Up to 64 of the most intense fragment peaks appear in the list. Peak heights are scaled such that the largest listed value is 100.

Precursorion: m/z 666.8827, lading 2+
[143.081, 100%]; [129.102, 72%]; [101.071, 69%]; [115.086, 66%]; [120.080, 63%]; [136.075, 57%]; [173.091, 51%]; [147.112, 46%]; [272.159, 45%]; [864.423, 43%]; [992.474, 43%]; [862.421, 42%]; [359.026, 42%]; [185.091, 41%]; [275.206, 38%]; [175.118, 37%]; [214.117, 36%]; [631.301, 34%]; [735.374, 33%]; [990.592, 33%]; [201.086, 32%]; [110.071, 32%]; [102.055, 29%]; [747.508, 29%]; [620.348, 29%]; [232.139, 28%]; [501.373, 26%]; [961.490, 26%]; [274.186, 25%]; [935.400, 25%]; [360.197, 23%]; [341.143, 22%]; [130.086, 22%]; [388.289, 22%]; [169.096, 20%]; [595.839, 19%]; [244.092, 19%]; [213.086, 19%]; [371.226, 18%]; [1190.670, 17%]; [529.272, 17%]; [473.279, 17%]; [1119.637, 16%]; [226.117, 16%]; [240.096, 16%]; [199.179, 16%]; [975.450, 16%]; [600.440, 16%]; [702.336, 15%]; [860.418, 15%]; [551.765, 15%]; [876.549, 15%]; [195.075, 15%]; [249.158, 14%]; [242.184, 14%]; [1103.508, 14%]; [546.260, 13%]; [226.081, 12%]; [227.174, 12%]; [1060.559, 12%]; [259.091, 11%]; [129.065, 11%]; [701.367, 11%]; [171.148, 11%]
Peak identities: 147.11: y1, 275.21: y2, 388.29: y3, 501.37: y4, 600.44: y5, 747.51: y6, 876.55: y7, 990.59: y8, 1119.64: y9, 1190.67: y10, 595.84: y10²⁺, 143.08: b2, 214.12: b3, 129.10: y1-H2O, 130.09: y1-NH3, 115.09: a2, 102.06: imm E, 120.08: imm F
Putative IDs:
#1 AAAENEFVLLKK (confident)
Molecular formula: C61H101N15O18
Calculated mass: 1331.7449 Da
Error: +4.5 ppm
Matched intensity: 37%
Bonds covered: 10 of 11
Residues whose order the peaks leave open: none
Probably mixed in: DPQQEDFLQGR (2+), giving 175.12: y1, 213.09: b2, 232.14: y2, 341.14: b3, 360.20: y3, 473.28: y4, 620.35: y5, 735.37: y6, 992.47: y8

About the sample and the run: The origin of the sample is Sparus aurata. Sample conditions: material: skin mucus; treatment: hypoxia. Digestion enzyme: trypsin. The data come from Q Exactive.